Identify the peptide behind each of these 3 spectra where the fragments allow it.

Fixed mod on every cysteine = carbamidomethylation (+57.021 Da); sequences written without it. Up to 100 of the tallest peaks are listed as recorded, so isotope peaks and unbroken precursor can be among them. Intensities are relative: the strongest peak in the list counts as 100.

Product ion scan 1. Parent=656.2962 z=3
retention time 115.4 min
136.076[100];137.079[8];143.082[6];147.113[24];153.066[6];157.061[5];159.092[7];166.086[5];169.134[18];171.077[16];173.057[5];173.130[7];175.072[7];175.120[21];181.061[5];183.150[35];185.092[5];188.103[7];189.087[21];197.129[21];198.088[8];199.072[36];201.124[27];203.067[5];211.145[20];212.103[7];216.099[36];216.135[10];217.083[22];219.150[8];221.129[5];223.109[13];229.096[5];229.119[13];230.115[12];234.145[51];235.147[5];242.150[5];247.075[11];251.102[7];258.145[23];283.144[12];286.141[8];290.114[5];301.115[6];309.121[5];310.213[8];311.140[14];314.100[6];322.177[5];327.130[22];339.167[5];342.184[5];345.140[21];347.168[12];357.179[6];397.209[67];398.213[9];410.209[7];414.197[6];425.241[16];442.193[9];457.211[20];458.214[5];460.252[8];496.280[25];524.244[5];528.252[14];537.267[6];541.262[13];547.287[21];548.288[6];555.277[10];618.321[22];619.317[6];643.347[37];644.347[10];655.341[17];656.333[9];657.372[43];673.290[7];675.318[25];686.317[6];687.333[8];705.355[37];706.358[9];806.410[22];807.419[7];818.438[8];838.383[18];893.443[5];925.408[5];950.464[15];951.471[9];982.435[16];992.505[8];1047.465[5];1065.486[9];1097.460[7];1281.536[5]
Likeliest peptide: N(deam)TQPIMDTDGSYFVYSK
Probability correct: 65%
Runners-up: NTQ(deam)PIMDTDGSYFVYSK, probability 35%
Assignments, taking the likeliest candidate: 147.113 (y_1); 234.145 (y_2); 397.209 (y_3); 496.280 (y_4); 643.347 (y_5); 322.177 (y_5++); 806.410 (y_6); 893.443 (y_7); 950.464 (y_8); 1065.486 (y_9); 217.083 (b_2); 345.140 (b_3); 442.193 (b_4); 555.277 (b_5); 686.317 (b_6); 216.135 (y_2-H2O); 524.244 (y_9-H2O++); 199.072 (b_2-H2O); 327.130 (b_3-H2O); 537.267 (b_5-H2O); 189.087 (a_2); 414.197 (a_4); 173.057 (DG internal); 183.150 (PI-CO internal); 211.145 (PI internal); 212.103 (TQ-H2O internal); 223.109 (SY-CO internal); 230.115 (TQ internal); 247.075 (MD internal); 251.102 (SY internal); 283.144 (YF-CO internal); 311.140 (YF internal); 342.184 (PIM internal); 410.209 (YFV internal); 457.211 (PIMD internal); 673.290 (PIMDTD internal); 136.076 (imm. Y); 137.079 (imm. Y isotope); 235.147 (y_2 isotope); 398.213 (y_3 isotope); 458.214 (PIMD internal isotope); 644.347 (y_5 isotope); 807.419 (y_6 isotope); 951.471 (y_8 isotope)

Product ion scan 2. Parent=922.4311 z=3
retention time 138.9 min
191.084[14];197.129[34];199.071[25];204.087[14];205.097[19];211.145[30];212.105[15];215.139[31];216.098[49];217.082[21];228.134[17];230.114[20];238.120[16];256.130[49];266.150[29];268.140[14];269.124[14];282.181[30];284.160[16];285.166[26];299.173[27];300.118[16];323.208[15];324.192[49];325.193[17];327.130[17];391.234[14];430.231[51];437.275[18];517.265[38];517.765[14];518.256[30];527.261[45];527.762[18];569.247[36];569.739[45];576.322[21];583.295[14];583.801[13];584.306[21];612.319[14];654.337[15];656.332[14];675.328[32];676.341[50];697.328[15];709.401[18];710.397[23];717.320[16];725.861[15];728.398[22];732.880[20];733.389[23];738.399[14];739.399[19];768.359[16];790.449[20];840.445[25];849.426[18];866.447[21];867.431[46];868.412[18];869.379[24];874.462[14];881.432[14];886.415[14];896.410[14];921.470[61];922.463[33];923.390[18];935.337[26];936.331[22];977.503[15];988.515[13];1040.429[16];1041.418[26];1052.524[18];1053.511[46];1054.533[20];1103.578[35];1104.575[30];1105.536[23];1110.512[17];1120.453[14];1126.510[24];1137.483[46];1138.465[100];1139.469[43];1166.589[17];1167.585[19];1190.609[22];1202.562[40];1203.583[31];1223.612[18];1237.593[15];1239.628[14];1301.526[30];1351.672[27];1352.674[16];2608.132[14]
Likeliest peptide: Q(deam)RPGQGLEWIGQIYPGDGDTNYN(deam)GK
Probability correct: 70%
Runners-up: Q(deam)RPGQGLEWIGQIYPGDGDTN(deam)YNGK, probability 20%; QRPGQ(deam)GLEWIGQIYPGDGDTNYN(deam)GK, probability 5%
Assignments, taking the likeliest candidate: 697.328 (y_6); 869.379 (y_8); 1041.418 (y_10); 1138.465 (y_11); 569.739 (y_11++); 1301.526 (y_12); 738.399 (b_7); 867.431 (b_8); 1053.511 (b_9); 527.261 (b_9++); 1166.589 (b_10); 1223.612 (b_11); 612.319 (b_11++); 1351.672 (b_12); 676.341 (b_12++); 732.880 (b_13++); 1120.453 (y_11-H2O); 268.140 (b_2-H2O); 269.124 (b_2-NH3); 212.105 (b_4-NH3++); 849.426 (b_8-H2O); 518.256 (b_9-H2O++); 710.397 (a_7); 299.173 (QGL internal); 327.130 (PGDG internal); 527.762 (b_9++ isotope); 1139.469 (y_11 isotope); 1167.585 (b_10 isotope); 1352.674 (b_12 isotope)

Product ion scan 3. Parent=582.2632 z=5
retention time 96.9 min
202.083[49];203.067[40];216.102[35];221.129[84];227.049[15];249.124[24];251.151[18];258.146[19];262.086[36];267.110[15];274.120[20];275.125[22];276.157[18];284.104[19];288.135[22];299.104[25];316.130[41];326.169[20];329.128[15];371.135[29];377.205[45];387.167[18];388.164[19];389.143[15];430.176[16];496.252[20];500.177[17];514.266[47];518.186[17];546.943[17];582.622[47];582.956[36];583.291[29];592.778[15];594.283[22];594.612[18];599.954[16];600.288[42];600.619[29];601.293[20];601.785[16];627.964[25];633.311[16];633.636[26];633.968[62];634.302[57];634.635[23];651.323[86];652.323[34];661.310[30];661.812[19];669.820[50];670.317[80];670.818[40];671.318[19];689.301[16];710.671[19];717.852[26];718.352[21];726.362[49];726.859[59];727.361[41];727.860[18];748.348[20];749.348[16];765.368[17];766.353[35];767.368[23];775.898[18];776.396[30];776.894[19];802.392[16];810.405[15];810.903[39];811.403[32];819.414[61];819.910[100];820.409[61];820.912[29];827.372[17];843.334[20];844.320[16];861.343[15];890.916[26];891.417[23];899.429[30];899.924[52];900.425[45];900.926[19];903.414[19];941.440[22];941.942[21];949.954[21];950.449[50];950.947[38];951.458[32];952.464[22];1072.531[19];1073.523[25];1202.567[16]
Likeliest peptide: SN(deam)WEAGNTFTCSVLHEGLHN(deam)HHTEK
Probability correct: 65%
Runners-up: SNWEAGN(deam)TFTCSVLHEGLHN(deam)HHTEK, probability 20%; SNWEAGNTFTCSVLHEGLHN(deam)HHTEK selected as M+1, probability 5%
Assignments, taking the likeliest candidate: 276.157 (y_2); 377.205 (y_3); 514.266 (y_4); 651.323 (y_5); 326.169 (y_5++); 766.353 (y_6); 903.414 (y_7); 1073.523 (y_9); 1202.567 (y_10); 601.785 (y_10++); 670.317 (y_11++); 726.859 (y_12++); 776.396 (y_13++); 819.910 (y_14++); 546.943 (y_14+++); 899.924 (y_15++); 600.288 (y_15+++); 950.449 (y_16++); 633.968 (y_16+++); 203.067 (b_2); 389.143 (b_3); 518.186 (b_4); 861.343 (b_8); 258.146 (y_2-H2O); 496.252 (y_4-H2O); 249.124 (y_4-NH3++); 633.311 (y_5-H2O); 748.348 (y_6-H2O); 592.778 (y_10-H2O++); 661.310 (y_11-H2O++); 717.852 (y_12-H2O++); 810.903 (y_14-H2O++); 890.916 (y_15-H2O++); 941.440 (y_16-H2O++); 371.135 (b_3-H2O); 500.177 (b_4-H2O); 843.334 (b_8-H2O); 844.320 (b_8-NH3); 216.102 (NT internal); 251.151 (LH internal); 262.086 (TC internal); 267.110 (HE internal); 275.125 (HH internal); 288.135 (WE-CO internal); 316.130 (WE internal); 387.167 (WEA internal); 600.619 (y_15+++ isotope); 634.302 (y_16+++ isotope); 634.635 (y_16+++ 2nd isotope); 652.323 (y_5 isotope); 661.812 (y_11-H2O++ isotope); 670.818 (y_11++ isotope); 671.318 (y_11++ 2nd isotope); 718.352 (y_12-H2O++ isotope); 727.361 (y_12++ isotope); 727.860 (y_12++ 2nd isotope); 749.348 (y_6-H2O isotope); 776.894 (y_13++ isotope); 811.403 (y_14-H2O++ isotope); 820.409 (y_14++ isotope); 820.912 (y_14++ 2nd isotope); 891.417 (y_15-H2O++ isotope); 900.425 (y_15++ isotope); 900.926 (y_15++ 2nd isotope); 941.942 (y_16-H2O++ isotope); 950.947 (y_16++ isotope)

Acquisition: Peptides were generated by digestion with trypsin. Instrument used: Q Exactive HF. Fragmentation used: HCD.